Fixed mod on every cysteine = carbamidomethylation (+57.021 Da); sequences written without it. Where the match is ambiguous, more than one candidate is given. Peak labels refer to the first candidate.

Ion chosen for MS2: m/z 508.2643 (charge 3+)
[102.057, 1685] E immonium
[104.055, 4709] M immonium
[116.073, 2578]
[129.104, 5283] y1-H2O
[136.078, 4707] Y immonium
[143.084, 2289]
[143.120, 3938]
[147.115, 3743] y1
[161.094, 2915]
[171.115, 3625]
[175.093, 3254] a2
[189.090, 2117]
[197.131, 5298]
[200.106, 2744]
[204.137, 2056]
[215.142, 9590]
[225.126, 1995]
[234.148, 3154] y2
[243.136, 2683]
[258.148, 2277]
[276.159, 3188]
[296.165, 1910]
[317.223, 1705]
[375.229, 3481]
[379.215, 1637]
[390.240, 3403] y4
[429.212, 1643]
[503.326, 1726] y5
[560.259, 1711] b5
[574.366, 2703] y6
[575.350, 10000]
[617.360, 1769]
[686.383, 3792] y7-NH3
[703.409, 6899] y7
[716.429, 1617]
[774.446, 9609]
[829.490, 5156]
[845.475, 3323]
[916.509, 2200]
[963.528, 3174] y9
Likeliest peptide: MANKDPYEALGVSK
P(correct): 0.99
Error: +14.0 ppm
Explained intensity: 35%
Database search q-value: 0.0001
Precursor neutral mass: 1521.771 Da
Another precursor seems to contribute: VAEVIEVEK (2+), giving b2 171.12, y2 276.16, y3 375.23, y5 617.36, y6 716.43, y7 845.48, y8 916.51

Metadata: Recorded for this sample: material: bacterial cells; medium: meat simulation medium; time: exponential growth phase. The proteins had been digested by trypsin. Which instrument and fragmentation? Q Exactive HF-X and HCD.